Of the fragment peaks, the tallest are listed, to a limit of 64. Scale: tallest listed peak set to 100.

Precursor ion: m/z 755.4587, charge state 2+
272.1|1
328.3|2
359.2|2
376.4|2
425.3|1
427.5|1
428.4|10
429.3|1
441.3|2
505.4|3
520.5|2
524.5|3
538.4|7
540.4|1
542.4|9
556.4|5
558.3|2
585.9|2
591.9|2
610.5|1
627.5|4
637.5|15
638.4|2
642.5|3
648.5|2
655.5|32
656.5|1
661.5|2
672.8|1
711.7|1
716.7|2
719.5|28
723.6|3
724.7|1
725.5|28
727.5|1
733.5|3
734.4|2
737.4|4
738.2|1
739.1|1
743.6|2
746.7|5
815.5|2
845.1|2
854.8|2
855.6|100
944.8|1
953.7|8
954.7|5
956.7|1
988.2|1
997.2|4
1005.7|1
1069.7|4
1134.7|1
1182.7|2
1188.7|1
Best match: TLILDVPPGVEK[TMT6plex] [near certain, 99%]
Molecular formula: C67[13C]4H121N14[15N]O20; Theoretical neutral mass: 1508.9017 Da; Protein: Receptor-type tyrosine-protein phosphatase C (PTPRC, P08575); Protein positions: 294-305; Organism: Homo sapiens; Observed mass: 1508.903 Da; Residues whose order the peaks leave open: T1-L2, G9-V10
Peaks accounted for:
272.1|1 ?
328.3|2 ?
359.2|2 y1-NH3
376.4|2 y1
425.3|1 ?
427.5|1 ?
428.4|10 y6 2+
429.3|1 ?
441.3|2 ?
505.4|3 y2
520.5|2 ?
524.5|3 ?
538.4|7 b5-H2O
540.4|1 ?
542.4|9 ?
556.4|5 b5
558.3|2 ?
585.9|2 ?
591.9|2 y9 2+
610.5|1 ?
627.5|4 a6
637.5|15 b6-H2O
638.4|2 b6-H2O M+1
642.5|3 ?
648.5|2 y10 2+
655.5|32 b6
656.5|1 b6 M+1
661.5|2 y4
672.8|1 ?
711.7|1 ?
716.7|2 ?
719.5|28 ?
723.6|3 ?
724.7|1 ?
725.5|28 ?
727.5|1 ?
733.5|3 ?
734.4|2 ?
737.4|4 ?
738.2|1 ?
739.1|1 ?
743.6|2 ?
746.7|5 parent-H2O 2+
815.5|2 ?
845.1|2 ?
854.8|2 ?
855.6|100 y6
944.8|1 ?
953.7|8 ?
954.7|5 ?
956.7|1 ?
988.2|1 ?
997.2|4 ?
1005.7|1 ?
1069.7|4 y8
1134.7|1 ?
1182.7|2 ?
1188.7|1 ?

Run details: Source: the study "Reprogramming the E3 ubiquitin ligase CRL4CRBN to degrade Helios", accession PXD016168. Source species: Homo sapiens. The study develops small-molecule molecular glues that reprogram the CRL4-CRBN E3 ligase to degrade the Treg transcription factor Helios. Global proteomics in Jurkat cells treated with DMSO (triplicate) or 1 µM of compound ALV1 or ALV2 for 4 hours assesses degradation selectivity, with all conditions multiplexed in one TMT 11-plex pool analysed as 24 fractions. Experimental condition: run type: fraction series; strain: Jurkat; material: cells; health: T-cell acute lymphoblastic leukemia cell line; time: 4 hours; tmt channels: vehicle (DMSO) x3, ALV1 1 µM, ALV2 1 µM; fraction: 14. Proteolytic enzyme: trypsin. Mass spectrometer: Orbitrap Fusion Lumos. Fragmentation method: CID. Fragment tolerance: 0.5 m/z.